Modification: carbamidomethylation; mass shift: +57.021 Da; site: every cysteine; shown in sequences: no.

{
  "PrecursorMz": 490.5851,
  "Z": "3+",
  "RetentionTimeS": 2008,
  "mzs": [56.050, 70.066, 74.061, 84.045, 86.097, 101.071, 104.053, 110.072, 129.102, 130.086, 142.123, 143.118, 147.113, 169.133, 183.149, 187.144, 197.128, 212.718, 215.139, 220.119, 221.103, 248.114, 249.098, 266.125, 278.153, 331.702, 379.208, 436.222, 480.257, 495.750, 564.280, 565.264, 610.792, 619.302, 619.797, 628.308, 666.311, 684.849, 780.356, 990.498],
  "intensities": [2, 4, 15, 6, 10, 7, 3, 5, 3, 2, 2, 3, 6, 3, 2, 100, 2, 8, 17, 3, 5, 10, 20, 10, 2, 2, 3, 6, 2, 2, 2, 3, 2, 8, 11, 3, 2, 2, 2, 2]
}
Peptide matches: {"TIQHPLNTESAMK": 0.99}
Molecular formula: C62H104N18O21S
Theoretical neutral mass: 1468.7344 Da
Matched intensity: 80%
Bonds covered: 10 of 12
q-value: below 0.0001
Protein: Large subunit ribosomal protein L23 (CNAG_03053, J9VGW3)
Location: 74-86
Assignments: 70.07 = immonium P | 74.06 = y1²⁺ | 84.05 = immonium E-H2O | 86.10 = immonium L/I | 101.07 = immonium Q | 104.05 = immonium M | 110.07 = immonium H | 129.10 = y1-H2O | 130.09 = y1-NH3 | 147.11 = y1 | 187.14 = a2 | 197.13 = b2-H2O | 215.14 = b2 | 266.13 = QH internal | 278.15 = y2 | 379.21 = IQH internal | 436.22 = y4 | 480.26 = b4 | 495.75 = y9²⁺ | 564.28 = y10²⁺ | 565.26 = y5 | 619.30 = y11-H2O²⁺ | 619.80 = y11-NH3²⁺ | 628.31 = y11²⁺ | 666.31 = y6 | 684.85 = y12²⁺ | 780.36 = y7 | 990.50 = y9

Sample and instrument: The sample originates from Cryptococcus neoformans VNI. The study asks how combined iron and copper exposure changes the cytoplasmic proteome of two clinical isolates of Cryptococcus neoformans var. grubii VNI with high and low pathogenicity. Each isolate was grown in minimal medium with or without 50 µM iron plus 500 µM copper, in four biological replicates, and the conditions were compared by label-free quantitative proteomics. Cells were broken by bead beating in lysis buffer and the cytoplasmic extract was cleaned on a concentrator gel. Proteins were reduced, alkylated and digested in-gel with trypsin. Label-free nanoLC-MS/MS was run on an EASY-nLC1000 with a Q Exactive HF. Conditions of this sample: strain: clinical isolate 2807 (VNI); material: cytoplasmic protein extract of yeast cells; medium: minimal medium. Enzymatic digestion was performed using trypsin. The instrument was Q Exactive HF.